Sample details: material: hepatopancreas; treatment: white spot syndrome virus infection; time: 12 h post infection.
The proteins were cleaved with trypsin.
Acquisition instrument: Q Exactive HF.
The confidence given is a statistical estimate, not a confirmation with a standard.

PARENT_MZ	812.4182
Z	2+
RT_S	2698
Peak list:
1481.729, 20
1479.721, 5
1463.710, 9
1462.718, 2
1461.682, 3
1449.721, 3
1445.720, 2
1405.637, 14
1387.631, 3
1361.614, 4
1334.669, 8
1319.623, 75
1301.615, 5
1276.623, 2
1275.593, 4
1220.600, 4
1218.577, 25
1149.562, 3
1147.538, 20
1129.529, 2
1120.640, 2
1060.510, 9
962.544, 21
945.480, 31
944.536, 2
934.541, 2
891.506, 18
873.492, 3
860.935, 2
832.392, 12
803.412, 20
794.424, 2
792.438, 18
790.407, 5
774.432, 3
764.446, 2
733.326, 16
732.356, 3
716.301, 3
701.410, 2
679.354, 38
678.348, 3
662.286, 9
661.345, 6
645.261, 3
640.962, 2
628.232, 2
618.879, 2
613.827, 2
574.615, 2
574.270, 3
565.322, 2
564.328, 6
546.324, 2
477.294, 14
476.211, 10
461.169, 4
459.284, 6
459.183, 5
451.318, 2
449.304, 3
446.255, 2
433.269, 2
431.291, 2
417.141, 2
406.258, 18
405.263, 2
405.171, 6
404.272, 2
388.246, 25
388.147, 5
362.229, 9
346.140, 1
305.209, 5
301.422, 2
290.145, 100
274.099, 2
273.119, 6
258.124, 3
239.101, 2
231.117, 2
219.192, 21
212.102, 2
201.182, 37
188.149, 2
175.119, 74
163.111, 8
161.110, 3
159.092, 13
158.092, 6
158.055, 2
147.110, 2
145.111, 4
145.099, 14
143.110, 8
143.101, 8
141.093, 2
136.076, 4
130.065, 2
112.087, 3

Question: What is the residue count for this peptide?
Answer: Number of residues: 12.

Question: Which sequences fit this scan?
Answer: (+304.21)-TASDIVAWADDR - near certain

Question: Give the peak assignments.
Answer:
m/z 112.087: Imm-R-NH3
m/z 158.092: y1-NH3+
m/z 159.092: Imm-W
m/z 175.119: y1+
m/z 258.124: internal AW
m/z 273.119: y2-NH3+
m/z 290.145: y2+
m/z 305.209: whole tag
m/z 388.147: y3-NH3+
m/z 405.171: y3+
m/z 406.258: b1+
m/z 449.304: a2+
m/z 459.183: y4-NH3+
m/z 459.284: b2-H2O+
m/z 476.211: y4+
m/z 477.294: b2+
m/z 546.324: b3-H2O+
m/z 564.328: b3+
m/z 574.270: y10++
m/z 645.261: y5-NH3+
m/z 661.345: b4-H2O+
m/z 662.286: y5+
m/z 679.354: b4+
m/z 716.301: y6-NH3+
m/z 733.326: y6+
m/z 764.446: a5+
m/z 774.432: b5-H2O+
m/z 792.438: b5+
m/z 803.412: prec-H2O++
m/z 832.392: y7+
m/z 873.492: b6-H2O+
m/z 891.506: b6+
m/z 944.536: b7-H2O+
m/z 945.480: y8+
m/z 962.544: b7+
m/z 1060.510: y9+
m/z 1129.529: y10-H2O+
m/z 1147.538: y10+
m/z 1218.577: y11+
m/z 1334.669: b10+
m/z 1449.721: b11+

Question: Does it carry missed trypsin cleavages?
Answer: Zero missed sites.

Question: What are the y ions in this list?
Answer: y1, y2, y3, y4, y5, y6, y7, y8, y9, y10 and y11.

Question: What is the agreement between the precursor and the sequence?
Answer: The deviation from the calculated m/z of 812.4176 is +0.7 ppm.